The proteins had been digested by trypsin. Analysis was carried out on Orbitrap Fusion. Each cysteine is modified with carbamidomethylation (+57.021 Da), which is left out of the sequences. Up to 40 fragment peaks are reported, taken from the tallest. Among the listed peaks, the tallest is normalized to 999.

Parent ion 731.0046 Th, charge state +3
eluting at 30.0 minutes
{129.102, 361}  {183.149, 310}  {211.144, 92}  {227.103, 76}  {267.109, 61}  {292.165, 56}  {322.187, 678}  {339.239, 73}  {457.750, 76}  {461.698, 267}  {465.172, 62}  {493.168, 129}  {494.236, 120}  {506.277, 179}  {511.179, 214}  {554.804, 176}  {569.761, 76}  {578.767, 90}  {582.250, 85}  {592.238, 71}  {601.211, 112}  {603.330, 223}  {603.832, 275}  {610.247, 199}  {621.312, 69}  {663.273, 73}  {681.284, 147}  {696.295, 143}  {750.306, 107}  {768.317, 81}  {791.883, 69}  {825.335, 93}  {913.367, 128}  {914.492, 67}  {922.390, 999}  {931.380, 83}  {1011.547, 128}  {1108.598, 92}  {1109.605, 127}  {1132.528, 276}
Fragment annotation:
* 322.187 = y2 +FR
* 494.236 = y4 +GD
* 696.295 = y6 +SD
* 825.335 = y7 +E
* 922.390 = y8 +P
* 461.698 = y8^2
* 1132.528 = y10 +PI
* 511.179 = b4
* 610.247 = b5 +V
* 681.284 = b6 +A
* 768.317 = b7 +S
* 931.380 = b8 +Y
* 578.767 = b10^2 +KP
* 493.168 = b4-H2O
* 592.238 = b5-H2O
* 663.273 = b6-H2O
* 750.306 = b7-H2O
* 913.367 = b8-H2O
* 569.761 = b10-H2O^2
* 582.250 = a5
* 183.149 = PI-CO internal
* 211.144 = PI internal
* 227.103 = PE internal
* 267.109 = EH internal
* 292.165 = YK internal
* 339.239 = KPI internal
* 601.211 = PESDGD internal
Leading candidate: EDEHVASYKPIPESDGDFR
Posterior probability: 0.99
Modified residues: none | Chemical formula: C95H139N25O35 | Calculated monoisotopic mass: 2189.9865 Da | Mass error: +2.5 ppm